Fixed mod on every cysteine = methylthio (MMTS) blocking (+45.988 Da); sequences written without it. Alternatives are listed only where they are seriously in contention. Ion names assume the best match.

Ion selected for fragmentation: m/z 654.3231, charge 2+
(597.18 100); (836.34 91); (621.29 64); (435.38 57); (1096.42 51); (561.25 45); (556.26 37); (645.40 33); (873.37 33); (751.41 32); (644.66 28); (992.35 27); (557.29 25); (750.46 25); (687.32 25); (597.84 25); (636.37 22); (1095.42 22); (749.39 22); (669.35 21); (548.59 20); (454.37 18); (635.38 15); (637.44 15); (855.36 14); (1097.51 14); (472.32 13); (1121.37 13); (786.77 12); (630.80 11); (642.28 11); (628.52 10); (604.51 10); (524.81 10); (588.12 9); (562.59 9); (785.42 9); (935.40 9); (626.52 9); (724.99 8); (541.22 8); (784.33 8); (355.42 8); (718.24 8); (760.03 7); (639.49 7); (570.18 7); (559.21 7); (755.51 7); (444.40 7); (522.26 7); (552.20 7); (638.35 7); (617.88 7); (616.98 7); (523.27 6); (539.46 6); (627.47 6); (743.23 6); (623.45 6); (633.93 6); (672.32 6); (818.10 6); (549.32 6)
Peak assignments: 435.38 -> y3 +PYR; 621.29 -> y4 +W; 749.39 -> y5 +Q; 836.34 -> y6 +S; 935.40 -> y7 +V; 992.35 -> y8 +G; 1121.37 -> y9 +E; 561.25 -> y9++; 472.32 -> b5; 559.21 -> b6 +S; 687.32 -> b7 +Q; 873.37 -> b8 +W; 541.22 -> b6-H2O; 669.35 -> b7-H2O; 855.36 -> b8-H2O; 645.40 -> p-H2O++
Likeliest peptide: SVEGVSQWPYR
Probability correct: 0.99
Elemental formula: C59H86N16O18
Calculated mass: 1306.6306 Da
Precursor mass error: +0.8 ppm
Cleavages seen: 7 of 10
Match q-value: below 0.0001
Taxon: Bemisia tabaci
Measured neutral mass: 1306.632 Da
Order not shown by the fragments: S1-V2, P9-R11

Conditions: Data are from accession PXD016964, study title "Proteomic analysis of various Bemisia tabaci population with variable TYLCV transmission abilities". Taxon: Bemisia tabaci. Sample conditions: material: whole adult insects; medium: cotton seedlings. Peptides were produced with trypsin as the protease. MS/MS acquired on LTQ Orbitrap Velos. Fragment m/z values are accurate only to about 0.5.